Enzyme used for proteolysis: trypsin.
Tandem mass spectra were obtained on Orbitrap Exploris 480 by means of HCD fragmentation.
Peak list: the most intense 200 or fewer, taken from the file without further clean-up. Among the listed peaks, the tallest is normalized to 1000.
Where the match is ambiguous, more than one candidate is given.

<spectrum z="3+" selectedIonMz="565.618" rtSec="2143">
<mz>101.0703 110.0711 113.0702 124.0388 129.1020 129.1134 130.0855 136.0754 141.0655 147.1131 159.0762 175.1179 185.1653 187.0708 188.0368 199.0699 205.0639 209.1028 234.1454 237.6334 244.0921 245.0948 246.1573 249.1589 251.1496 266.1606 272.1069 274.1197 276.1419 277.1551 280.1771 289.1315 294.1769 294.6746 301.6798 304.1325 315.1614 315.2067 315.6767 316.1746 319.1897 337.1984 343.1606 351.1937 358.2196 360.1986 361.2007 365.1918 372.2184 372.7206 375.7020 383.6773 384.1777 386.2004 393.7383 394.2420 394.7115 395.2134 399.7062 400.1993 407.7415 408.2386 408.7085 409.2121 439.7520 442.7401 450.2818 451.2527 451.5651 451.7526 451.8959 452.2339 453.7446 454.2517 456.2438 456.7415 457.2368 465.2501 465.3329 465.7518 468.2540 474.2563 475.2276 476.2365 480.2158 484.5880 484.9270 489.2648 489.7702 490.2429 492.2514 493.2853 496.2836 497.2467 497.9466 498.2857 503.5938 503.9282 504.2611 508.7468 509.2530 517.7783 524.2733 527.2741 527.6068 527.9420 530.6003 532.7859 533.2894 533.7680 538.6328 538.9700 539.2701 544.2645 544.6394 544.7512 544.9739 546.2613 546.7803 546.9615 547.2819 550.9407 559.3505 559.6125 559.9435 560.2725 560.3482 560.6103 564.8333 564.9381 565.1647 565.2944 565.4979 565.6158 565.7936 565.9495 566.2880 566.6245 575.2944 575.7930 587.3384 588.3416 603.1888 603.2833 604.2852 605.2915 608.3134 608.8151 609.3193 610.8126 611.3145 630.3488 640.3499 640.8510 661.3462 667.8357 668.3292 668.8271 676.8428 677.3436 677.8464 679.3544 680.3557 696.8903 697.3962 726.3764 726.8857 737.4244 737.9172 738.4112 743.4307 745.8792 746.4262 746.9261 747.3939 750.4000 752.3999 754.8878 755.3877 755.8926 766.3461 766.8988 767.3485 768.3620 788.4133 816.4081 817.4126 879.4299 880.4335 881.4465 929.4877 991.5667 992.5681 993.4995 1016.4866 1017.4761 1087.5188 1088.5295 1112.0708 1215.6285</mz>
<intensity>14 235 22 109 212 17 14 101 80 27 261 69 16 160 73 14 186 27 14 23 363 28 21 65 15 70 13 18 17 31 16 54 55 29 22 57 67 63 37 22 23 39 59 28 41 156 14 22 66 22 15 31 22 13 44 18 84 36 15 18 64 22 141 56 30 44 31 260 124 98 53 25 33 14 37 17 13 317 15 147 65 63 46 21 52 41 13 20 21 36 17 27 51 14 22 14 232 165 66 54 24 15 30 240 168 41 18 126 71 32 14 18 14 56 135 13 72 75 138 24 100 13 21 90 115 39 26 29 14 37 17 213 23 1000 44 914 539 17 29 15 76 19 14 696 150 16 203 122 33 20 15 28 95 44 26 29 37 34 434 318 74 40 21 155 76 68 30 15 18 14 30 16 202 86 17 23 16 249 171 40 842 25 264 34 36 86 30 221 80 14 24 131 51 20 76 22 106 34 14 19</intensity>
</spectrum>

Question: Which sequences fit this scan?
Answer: DAGVHKAHLYGADNAR (almost certain)

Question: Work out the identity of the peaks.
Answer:
y1+ 175.1179
y2+ 246.1573
y3+ 360.1986
y4+ 475.2276
y5+ 546.2613
y6+ 603.2833
y7+ 766.3461
y7++ 383.6773
y8+ 879.4299
y9+ 1016.4866
y9++ 508.7468
y10+ 1087.5188
y10++ 544.2645
y11+ 1215.6285
y12++ 676.8428
y13++ 726.3764
y13+++ 484.5880
y14++ 754.8878
y14+++ 503.5938
y15+++ 527.2741
b2+ 187.0708
b3+ 244.0921
b4+ 343.1606
b5+ 480.2158
b6+ 608.3134
b7+ 679.3544
b8+ 816.4081
b8++ 408.7085
b9+ 929.4877
b9++ 465.2501
b10++ 546.7803
b11++ 575.2944
b12++ 610.8126
b13++ 668.3292
y12-H2O++ 667.8357
y14-H2O++ 745.8792
b7-H2O+ 661.3462
b8-H2O++ 399.7062
b8-NH3++ 400.1993
b9-H2O++ 456.2438
a2+ 159.0762
a8+ 788.4133
precursor-H2O+++ 559.6125
precursor-NH3+++ 559.9435
precursor+++ 565.6158
internal AH 209.1028
internal LY-CO 249.1589
internal HL 251.1496
internal HK 266.1606
internal LY 277.1551
internal HKA 337.1984
internal AGVH 365.1918
internal KAHL 450.2818
internal HKAH 474.2563
imm. H 110.0711
imm. R 129.1134
imm. Y 136.0754
b3+ M+1 245.0948
y3+ M+1 361.2007
y7++ M+1 384.1777
b8++ M+1 409.2121
b9-H2O++ M+1 456.7415
b9++ M+1 465.7518
y13+++ M+1 484.9270
y14+++ M+1 503.9282
y14+++ M+2 504.2611
y9++ M+1 509.2530
y15+++ M+1 527.6068
y15+++ M+2 527.9420
b10++ M+1 547.2819
precursor-NH3+++ M+1 560.2725
precursor-NH3+++ M+2 560.6103
precursor+++ M+1 565.9495
precursor+++ M+2 566.2880
precursor+++ M+3 566.6245
b11++ M+1 575.7930
y6+ M+1 604.2852
y6+ M+2 605.2915
b6+ M+1 609.3193
b12++ M+1 611.3145
b13++ M+1 668.8271
y12++ M+1 677.3436
y12++ M+2 677.8464
b7+ M+1 680.3557
y14++ M+1 755.3877
y14++ M+2 755.8926
y7+ M+1 767.3485
b8+ M+1 817.4126
y8+ M+1 880.4335
y10+ M+1 1088.5295